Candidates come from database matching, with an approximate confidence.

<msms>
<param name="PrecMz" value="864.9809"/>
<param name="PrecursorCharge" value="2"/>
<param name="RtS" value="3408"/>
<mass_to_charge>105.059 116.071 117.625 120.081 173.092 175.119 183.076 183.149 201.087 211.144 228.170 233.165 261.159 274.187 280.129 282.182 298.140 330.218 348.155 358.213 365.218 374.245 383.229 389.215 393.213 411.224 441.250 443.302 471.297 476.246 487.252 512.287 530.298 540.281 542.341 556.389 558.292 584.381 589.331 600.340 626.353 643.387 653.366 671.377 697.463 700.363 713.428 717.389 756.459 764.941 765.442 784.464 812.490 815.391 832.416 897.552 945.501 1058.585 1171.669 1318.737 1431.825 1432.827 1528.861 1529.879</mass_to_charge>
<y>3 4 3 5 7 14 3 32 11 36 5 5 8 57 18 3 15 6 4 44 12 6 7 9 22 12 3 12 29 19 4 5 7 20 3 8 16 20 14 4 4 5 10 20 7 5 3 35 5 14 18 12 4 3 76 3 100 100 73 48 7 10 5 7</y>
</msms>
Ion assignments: 120.081 imm(F); 173.092 a2; 175.119 y1; 183.076 b2-H2O; 183.149 int PL-CO; 201.087 b2; 211.144 int PL; 233.165 int LF-CO; 261.159 int LF; 274.187 y2; 280.129 b3-H2O; 282.182 int APL; 298.140 b3; 358.213 int PLF; 374.245 int LFL; 383.229 a4; 389.215 y3; 393.213 b4-H2O; 411.224 b4; 471.297 int PLFL; 476.246 y4; 530.298 a5; 540.281 b5-H2O; 558.292 b5; 584.381 int PLFLL; 589.331 y5; 653.366 b6-H2O; 671.377 b6; 697.463 int PLFLLL; 700.363 y6-NH3; 717.389 y6; 764.941 y13²⁺; 765.442 y13²⁺ isotope; 784.464 b7; 815.391 y7-NH3; 832.416 y7; 897.552 b8; 945.501 y8; 1058.585 y9; 1171.669 y10; 1318.737 y11; 1431.825 y12; 1432.827 y12 isotope; 1528.861 y13
Candidate: EAPLFLLLDQLSDVR
Match probability: 99%
Elemental formula: C79H129N19O24
Precursor mass error: +0.8 ppm
Backbone bonds with an ion: 13 of 14
Species: Cellulophaga lytica
Measured neutral mass: 1727.947 Da
Order taken from the database: E1-A2

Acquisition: Species in the dataset: Cellulophaga lytica and Pseudosulfitobacter pseudonitzschiae. The sample: material: cells from agar colonies; medium: RMAR agar (1.2% agar). Digestion enzyme: trypsin. The peptide ions were fragmented by HCD; the mass spectrometer was Orbitrap Exploris 480.